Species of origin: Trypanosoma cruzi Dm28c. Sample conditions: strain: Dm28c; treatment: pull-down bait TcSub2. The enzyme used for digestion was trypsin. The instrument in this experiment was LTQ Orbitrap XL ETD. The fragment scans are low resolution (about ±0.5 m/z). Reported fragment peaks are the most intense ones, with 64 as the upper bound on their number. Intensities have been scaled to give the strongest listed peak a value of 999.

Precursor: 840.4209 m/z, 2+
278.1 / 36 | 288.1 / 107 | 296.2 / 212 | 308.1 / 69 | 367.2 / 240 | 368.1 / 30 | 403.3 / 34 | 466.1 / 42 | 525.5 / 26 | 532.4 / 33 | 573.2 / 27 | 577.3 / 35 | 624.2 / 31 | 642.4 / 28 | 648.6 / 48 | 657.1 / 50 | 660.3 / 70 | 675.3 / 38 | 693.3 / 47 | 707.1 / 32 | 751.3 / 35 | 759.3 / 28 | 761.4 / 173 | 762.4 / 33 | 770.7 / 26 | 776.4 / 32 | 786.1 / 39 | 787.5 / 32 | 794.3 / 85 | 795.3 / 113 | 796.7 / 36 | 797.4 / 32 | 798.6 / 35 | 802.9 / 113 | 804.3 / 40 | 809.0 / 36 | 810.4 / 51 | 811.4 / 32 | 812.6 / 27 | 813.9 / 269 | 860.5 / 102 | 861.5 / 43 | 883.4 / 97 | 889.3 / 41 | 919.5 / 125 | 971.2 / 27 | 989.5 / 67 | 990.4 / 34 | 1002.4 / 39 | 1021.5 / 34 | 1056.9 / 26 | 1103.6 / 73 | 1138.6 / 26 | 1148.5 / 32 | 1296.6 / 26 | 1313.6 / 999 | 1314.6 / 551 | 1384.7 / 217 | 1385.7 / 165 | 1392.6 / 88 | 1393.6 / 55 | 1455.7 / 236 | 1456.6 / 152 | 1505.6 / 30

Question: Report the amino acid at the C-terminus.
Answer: R, that is, arginine.

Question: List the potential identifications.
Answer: SHAAPLNEVTQEDLR
Reliability: firm

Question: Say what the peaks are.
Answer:
mz,ion
278.1,b3-H2O
288.1,y2
296.2,b3
367.2,b4
368.1,b4 iso1
403.3,y3
532.4,y4
577.3,b6
642.4,y5-H2O
660.3,y5
761.4,y6
762.4,y6 iso1
860.5,y7
861.5,y7 iso1
919.5,b9
989.5,y8
990.4,y8 iso1
1103.6,y9
1148.5,b11
1296.6,y11-NH3
1313.6,y11
1314.6,y11 iso1
1384.7,y12
1385.7,y12 iso1
1392.6,b13
1393.6,b13 iso1
1455.7,y13
1456.6,y13 iso1
1505.6,b14